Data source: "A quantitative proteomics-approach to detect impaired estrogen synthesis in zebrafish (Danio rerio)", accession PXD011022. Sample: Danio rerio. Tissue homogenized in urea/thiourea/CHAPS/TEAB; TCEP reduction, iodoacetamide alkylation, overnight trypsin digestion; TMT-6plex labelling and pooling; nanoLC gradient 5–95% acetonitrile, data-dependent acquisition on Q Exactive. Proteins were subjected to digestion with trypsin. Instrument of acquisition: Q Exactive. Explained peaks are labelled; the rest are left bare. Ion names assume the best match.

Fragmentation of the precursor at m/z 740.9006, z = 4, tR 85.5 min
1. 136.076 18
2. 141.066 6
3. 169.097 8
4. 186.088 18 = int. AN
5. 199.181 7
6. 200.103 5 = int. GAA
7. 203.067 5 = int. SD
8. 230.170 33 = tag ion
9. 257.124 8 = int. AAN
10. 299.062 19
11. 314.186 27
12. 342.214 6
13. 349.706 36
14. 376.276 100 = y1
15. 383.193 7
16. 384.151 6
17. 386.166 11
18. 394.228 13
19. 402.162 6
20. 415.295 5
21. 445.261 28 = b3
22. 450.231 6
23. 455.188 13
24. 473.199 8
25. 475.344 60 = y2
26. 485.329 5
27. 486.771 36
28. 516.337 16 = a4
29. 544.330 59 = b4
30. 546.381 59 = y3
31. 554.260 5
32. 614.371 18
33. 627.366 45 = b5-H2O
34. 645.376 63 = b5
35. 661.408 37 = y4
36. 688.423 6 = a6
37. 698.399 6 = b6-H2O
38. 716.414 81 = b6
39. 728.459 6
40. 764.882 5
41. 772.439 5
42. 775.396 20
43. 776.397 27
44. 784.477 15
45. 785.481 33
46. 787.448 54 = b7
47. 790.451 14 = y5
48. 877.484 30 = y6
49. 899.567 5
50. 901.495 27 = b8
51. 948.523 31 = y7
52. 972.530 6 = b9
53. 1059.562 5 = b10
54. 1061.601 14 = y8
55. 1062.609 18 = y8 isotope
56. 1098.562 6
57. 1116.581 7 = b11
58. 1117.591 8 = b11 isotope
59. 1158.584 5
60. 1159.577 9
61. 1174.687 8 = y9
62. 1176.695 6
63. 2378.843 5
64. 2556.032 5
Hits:
1. [+229.1629]-GGTVTAANASGVSDGAAAVIIASEDAVK[+229.1629]: secure
Chemical formula: C120[13C]8H216N32[15N]2O45
Monoisotopic mass: 2959.5868 Da
From protein: 3-ketoacyl-CoA thiolase, mitochondrial (acaa2, Q7ZVG1)
Location: 242-269
Probable second peptide in the scan: [+229.1629]-AIAELGIYPAVDPLDSTSR, 3+, precursor 739.73. Ions: y4 (450.231), b3 (485.329), b4 (614.371), y7 (775.396), b6 (784.477)